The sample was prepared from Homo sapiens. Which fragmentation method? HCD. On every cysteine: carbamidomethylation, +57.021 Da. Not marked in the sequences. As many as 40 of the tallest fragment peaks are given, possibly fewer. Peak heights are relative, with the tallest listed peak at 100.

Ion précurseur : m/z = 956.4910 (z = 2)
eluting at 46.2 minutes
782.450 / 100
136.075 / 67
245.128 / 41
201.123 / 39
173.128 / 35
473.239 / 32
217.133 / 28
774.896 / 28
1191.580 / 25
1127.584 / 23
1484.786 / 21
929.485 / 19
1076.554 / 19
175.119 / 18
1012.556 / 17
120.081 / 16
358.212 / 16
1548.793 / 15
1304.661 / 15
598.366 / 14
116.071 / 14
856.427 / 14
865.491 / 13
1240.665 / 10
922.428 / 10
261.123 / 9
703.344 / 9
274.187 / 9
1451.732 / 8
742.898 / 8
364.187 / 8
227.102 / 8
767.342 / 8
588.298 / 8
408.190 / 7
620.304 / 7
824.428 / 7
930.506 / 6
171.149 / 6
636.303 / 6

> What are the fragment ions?
mz,ion
175.119,y1 +R
274.187,y2 +V
598.366,y5 +PQV
782.450,y7 +PS
929.485,y8 +M(ox)
1076.554,y9 +F
1191.580,y10 +D
1304.661,y11 +L
1451.732,y12 +F
1548.793,y13 +P
774.896,y13 2+
856.427,y14 2+ +Y
201.123,b2 +SI
364.187,b3 +Y
865.491,y8-CH4SO
1012.556,y9-CH4SO
1127.584,y10-CH4SO
1240.665,y11-CH4SO
1484.786,y13-CH4SO
742.898,y13-CH4SO 2+
824.428,y14-CH4SO 2+
173.128,a2
217.133,internal PF-CO
245.128,internal PF
261.123,internal YP
358.212,internal PFL
408.190,internal YPF
473.239,internal PFLD
620.304,internal PFLDF
767.342,internal PFLDFM(ox)
120.081,immonium F
136.075,immonium Y

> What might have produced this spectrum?
SIYPFLDFM(ox)PSPQVVR
Match probability: 99%

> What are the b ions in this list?
b2 and b3.

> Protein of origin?
Biotinidase (BTD, P43251), residues 124 to 139.